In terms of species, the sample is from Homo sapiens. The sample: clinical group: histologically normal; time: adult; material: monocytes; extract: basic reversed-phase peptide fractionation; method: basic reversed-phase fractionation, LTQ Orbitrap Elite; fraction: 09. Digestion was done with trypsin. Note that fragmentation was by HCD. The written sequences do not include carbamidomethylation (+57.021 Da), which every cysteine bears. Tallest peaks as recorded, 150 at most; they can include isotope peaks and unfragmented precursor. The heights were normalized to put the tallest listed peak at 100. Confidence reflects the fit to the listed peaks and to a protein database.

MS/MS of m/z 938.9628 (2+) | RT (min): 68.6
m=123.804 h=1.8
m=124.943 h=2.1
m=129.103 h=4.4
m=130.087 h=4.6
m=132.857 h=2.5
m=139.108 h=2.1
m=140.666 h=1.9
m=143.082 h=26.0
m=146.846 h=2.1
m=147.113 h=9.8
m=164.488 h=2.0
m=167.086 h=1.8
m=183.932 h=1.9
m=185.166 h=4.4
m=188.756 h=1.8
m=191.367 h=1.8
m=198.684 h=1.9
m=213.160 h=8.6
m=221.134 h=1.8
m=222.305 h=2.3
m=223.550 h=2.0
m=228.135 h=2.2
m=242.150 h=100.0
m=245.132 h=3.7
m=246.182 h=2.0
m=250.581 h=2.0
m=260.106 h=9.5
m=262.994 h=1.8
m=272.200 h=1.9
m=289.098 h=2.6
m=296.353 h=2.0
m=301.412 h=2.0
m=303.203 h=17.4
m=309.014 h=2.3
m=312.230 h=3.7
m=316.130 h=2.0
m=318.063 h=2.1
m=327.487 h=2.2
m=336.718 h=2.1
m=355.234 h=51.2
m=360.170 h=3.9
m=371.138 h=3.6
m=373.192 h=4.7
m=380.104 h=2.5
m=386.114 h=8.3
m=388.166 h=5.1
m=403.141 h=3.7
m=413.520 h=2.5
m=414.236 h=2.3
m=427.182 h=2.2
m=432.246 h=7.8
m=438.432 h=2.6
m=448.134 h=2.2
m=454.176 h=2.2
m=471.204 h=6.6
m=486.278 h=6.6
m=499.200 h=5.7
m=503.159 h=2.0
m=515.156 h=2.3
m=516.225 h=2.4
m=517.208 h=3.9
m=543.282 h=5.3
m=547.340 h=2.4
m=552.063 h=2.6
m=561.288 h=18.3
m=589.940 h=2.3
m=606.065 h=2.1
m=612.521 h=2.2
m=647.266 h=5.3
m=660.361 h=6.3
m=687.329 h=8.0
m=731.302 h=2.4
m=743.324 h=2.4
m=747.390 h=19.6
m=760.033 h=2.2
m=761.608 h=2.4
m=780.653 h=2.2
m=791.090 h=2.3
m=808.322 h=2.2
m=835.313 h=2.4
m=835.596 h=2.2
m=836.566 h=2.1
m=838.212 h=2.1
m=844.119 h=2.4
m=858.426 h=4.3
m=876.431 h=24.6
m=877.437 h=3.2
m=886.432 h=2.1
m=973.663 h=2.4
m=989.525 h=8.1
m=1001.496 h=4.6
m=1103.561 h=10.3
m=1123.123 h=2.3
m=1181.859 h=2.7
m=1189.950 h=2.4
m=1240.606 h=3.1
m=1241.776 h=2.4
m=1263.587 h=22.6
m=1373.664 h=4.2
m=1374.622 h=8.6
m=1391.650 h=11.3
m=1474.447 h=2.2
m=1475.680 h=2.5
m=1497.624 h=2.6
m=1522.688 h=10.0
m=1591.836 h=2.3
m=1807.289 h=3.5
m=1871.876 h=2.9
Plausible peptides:
- [Carbamyl]-VVLMQCNIESVEEGVK: confident, 99%
PTMs: carbamylation on the N-terminus
Calculated monoisotopic mass: 1875.9070 Da
Explained intensity: 71%
Protein's organism: Homo sapiens
Order not fixed by the main ion series: none
Ions assigned:
* 129.103 = y1-18
* 130.087 = y1-17
* 143.082 = b1
* 147.113 = y1
* 185.166 = int. VL-28
* 213.160 = int. VL
* 228.135 = int. NI
* 242.150 = b2
* 245.132 = int. LM
* 246.182 = y2
* 260.106 = int. MQ
* 289.098 = int. QC
* 303.203 = y3
* 355.234 = b3
* 373.192 = int. LMQ
* 388.166 = int. CNI
* 403.141 = int. QCN
* 414.236 = y4-18
* 432.246 = y4
* 486.278 = b4
* 516.225 = int. QCNI
* 517.208 = int. CNIE
* 543.282 = y5-18
* 561.288 = y5
* 660.361 = y6
* 687.329 = y12-18(2+)
* 747.390 = y7
* 858.426 = y8-18
* 876.431 = y8
* 877.437 = y8 M+1
* 989.525 = y9
* 1001.496 = b8
* 1103.561 = y10
* 1263.587 = y11
* 1374.622 = y12-17
* 1391.650 = y12
* 1522.688 = y13